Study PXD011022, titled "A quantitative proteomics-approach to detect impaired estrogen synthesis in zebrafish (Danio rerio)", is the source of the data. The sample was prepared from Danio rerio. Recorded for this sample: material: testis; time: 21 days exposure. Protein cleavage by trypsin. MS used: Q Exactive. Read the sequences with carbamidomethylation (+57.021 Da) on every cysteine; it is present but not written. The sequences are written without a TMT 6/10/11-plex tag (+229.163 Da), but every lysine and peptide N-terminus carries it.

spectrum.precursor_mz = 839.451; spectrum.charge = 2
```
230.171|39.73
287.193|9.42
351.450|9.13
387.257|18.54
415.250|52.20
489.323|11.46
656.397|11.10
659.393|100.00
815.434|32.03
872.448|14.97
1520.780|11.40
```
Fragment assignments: 489.32 (y2); 659.39 (y4); 287.19 (b1); 415.25 (b2); 815.43 (b6); 872.45 (b7); 387.26 (a2); 230.17 (whole tag)
Proposed sequence: GQP[Oxidation]GVMGFP[Oxidation]GP[Oxidation]K, probability 70% / GQPGVM[Oxidation]GFP[Oxidation]GP[Oxidation]K, probability 5%
The site of the modification is ambiguous.
Measured neutral mass: 1676.887 Da